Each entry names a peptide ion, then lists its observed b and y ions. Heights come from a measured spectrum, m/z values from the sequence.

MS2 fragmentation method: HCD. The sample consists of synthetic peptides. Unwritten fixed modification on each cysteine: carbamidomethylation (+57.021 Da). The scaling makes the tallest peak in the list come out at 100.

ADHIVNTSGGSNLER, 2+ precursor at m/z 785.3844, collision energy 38
175.119 [16] "y1"
304.162 [2] "y2"
324.130 [100] "b3"
417.246 [2] "y3"
437.214 [18] "b4"
531.289 [1] "y4"
536.283 [5] "b5"
618.321 [1] "y5"
650.326 [1] "b6"
675.342 [2] "y6"
692.352 [1] "y13++"
698.329 [1] "b14++"
732.363 [6] "y7"
751.373 [1] "b7"
819.396 [11] "y8"
920.443 [12] "y9"
1034.486 [28] "y10"
1133.555 [41] "y11"
1246.639 [10] "y12"

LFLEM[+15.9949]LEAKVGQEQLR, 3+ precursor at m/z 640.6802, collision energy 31
175.119 [12] "y1"
261.160 [60] "b2"
374.244 [3] "b3"
479.277 [4] "y8++"
503.286 [3] "b4"
514.796 [11] "y9++"
579.317 [11] "y10++"
635.859 [15] "y11++"
673.363 [3] "y5"
709.377 [35] "y12++"
730.384 [46] "y6"
773.898 [51] "y13++"
829.453 [29] "y7"
830.440 [100] "y14++"
903.975 [33] "y15++"
957.548 [13] "y8"
1028.585 [12] "y9"
1157.627 [9] "y10"

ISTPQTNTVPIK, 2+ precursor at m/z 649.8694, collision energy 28
147.113 [6] "y1"
201.123 [6] "b2"
260.197 [1] "y2"
302.171 [1] "b3"
357.250 [34] "y3"
450.761 [2] "y8++"
456.318 [3] "y4"
499.287 [100] "y9++"
527.282 [1] "b5"
549.811 [38] "y10++"
557.366 [2] "y5"
593.327 [1] "y11++"
628.330 [1] "b6"
671.409 [3] "y6"
742.373 [1] "b7"
772.456 [9] "y7"
843.421 [1] "b8"
900.515 [5] "y8"
942.489 [2] "b9"
997.568 [38] "y9"
1098.615 [5] "y10"
1152.626 [1] "b11"
1185.647 [5] "y11"

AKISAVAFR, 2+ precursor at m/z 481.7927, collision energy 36
175.119 [16] "y1"
200.139 [33] "b2"
313.223 [12] "b3"
322.187 [3] "y2"
393.224 [6] "y3"
400.255 [2] "b4"
446.274 [2] "y8++"
492.293 [11] "y4"
563.330 [17] "y5"
650.362 [100] "y6"
763.446 [91] "y7"
891.541 [2] "y8"

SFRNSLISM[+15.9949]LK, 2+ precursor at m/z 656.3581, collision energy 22
147.113 [100] "y1"
235.108 [21] "b2"
260.197 [51] "y2"
391.209 [15] "b3"
407.232 [20] "y3"
453.246 [16] "b8++"
494.264 [71] "y4"
526.763 [18] "b9++"
539.308 [15] "y9++"
705.368 [23] "b6"
818.452 [89] "b7"
905.484 [16] "b8"
921.507 [17] "y8"
1165.603 [62] "b10"

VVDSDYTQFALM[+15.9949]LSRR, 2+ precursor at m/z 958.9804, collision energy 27
175.119 [16] "y1"
199.144 [7] "b2"
314.171 [3] "b3"
516.230 [6] "b5"
619.837 [3] "y10++"
701.369 [88] "y11++"
758.882 [2] "y12++"
780.341 [2] "b7"
802.398 [100] "y13++"
859.912 [4] "y14++"
908.400 [3] "b8"
909.446 [7] "y15++"
1009.561 [3] "y8"
1055.468 [3] "b9"
1742.842 [4] "b15"

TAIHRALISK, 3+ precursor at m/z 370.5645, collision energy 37
147.113 [75] "y1"
173.092 [51] "b2"
234.145 [100] "y2"
290.172 [8] "b5++"
325.690 [8] "b6++"
344.229 [3] "y6++"
347.229 [12] "y3"
382.232 [7] "b7++"
412.759 [33] "y7++"
460.313 [1] "y4"
469.301 [5] "y8++"
504.819 [2] "y9++"
531.350 [4] "y5"
579.336 [5] "b5"
687.451 [16] "y6"
824.510 [20] "y7"

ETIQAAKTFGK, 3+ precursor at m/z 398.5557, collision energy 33
147.113 [49] "y1"
204.134 [78] "y2"
226.629 [2] "y4++"
290.676 [16] "y5++"
326.195 [26] "y6++"
351.203 [60] "y3"
361.713 [37] "y7++"
422.232 [3] "b8++"
425.743 [16] "y8++"
452.250 [100] "y4"
482.285 [11] "y9++"
580.345 [44] "y5"
651.382 [46] "y6"
722.420 [54] "y7"
850.478 [13] "y8"

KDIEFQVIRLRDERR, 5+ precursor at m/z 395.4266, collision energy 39
166.114 [10] "y2++"
175.119 [100] "y1"
230.635 [68] "y3++"
244.129 [16] "b2"
288.148 [3] "y4++"
331.220 [5] "y2"
357.213 [12] "b3"
371.892 [1] "y8+++"
404.914 [2] "y9+++"
422.741 [1] "y6++"
447.600 [3] "y10+++"
460.263 [5] "y3"
486.256 [4] "b4"
487.271 [1] "b8++"
496.623 [3] "y11+++"
500.792 [1] "y7++"
539.638 [2] "y12+++"
865.495 [2] "y13++"

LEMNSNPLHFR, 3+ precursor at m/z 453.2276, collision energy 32
175.119 [17] "y1"
230.127 [5] "y3++"
243.134 [29] "b2"
322.187 [21] "y2"
335.195 [21] "y5++"
392.217 [5] "y6++"
435.733 [4] "y7++"
459.246 [40] "y3"
488.217 [1] "b4"
492.754 [9] "y8++"
558.274 [11] "y9++"
572.330 [12] "y4"
669.383 [100] "y5"
783.426 [18] "y6"
870.458 [29] "y7"
984.501 [18] "y8"

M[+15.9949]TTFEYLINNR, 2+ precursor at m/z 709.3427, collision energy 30
175.119 [6] "y1"
249.090 [86] "b2"
289.162 [4] "y2"
350.138 [13] "b3"
403.205 [52] "y3"
516.289 [56] "y4"
626.249 [4] "b5"
629.373 [52] "y5"
792.436 [100] "y6"
921.479 [80] "y7"
1068.547 [88] "y8"
1169.595 [81] "y9"
1270.643 [14] "y10"

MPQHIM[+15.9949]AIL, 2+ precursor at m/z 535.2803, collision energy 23
132.102 [18] "y1"
229.101 [2] "b2"
245.186 [15] "y2"
316.223 [2] "y3"
357.159 [1] "b3"
377.672 [13] "b6++"
413.191 [100] "b7++"
463.258 [4] "y4"
469.733 [83] "b8++"
494.218 [4] "b4"
607.302 [7] "b5"
754.337 [16] "b6"
825.375 [76] "b7"
841.460 [2] "y7"
938.459 [39] "b8"

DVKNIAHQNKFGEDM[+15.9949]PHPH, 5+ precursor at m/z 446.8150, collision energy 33
156.077 [100] "y1"
195.598 [1] "y3++"
215.103 [6] "b2"
244.124 [10] "y4++"
253.130 [80] "y2"
317.642 [3] "y5++"
343.198 [5] "b3"
361.484 [1] "y9+++"
375.155 [3] "y6++"
389.714 [3] "b7++"
390.188 [4] "y3"
432.567 [2] "b11+++"
439.677 [1] "y7++"
453.743 [2] "b8++"
457.241 [16] "b4"
468.187 [7] "y8++"
487.241 [23] "y4"
494.588 [1] "b13+++"
510.765 [2] "b9++"
530.569 [6] "y13+++"
532.930 [5] "b14+++"
541.722 [2] "y9++"
554.248 [3] "y14+++"
570.325 [9] "b5"
574.812 [2] "b10++"
634.277 [3] "y5"
641.362 [2] "b6"
749.304 [5] "y6"
935.368 [3] "y8"
1082.436 [1] "y9"

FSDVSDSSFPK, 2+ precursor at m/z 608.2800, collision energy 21
147.113 [27] "y1"
235.108 [66] "b2"
244.166 [43] "y2"
350.135 [52] "b3"
449.203 [31] "b4"
565.298 [18] "y5"
680.325 [30] "y6"
767.357 [100] "y7"
866.425 [22] "y8"
981.452 [98] "y9"
1068.484 [35] "y10"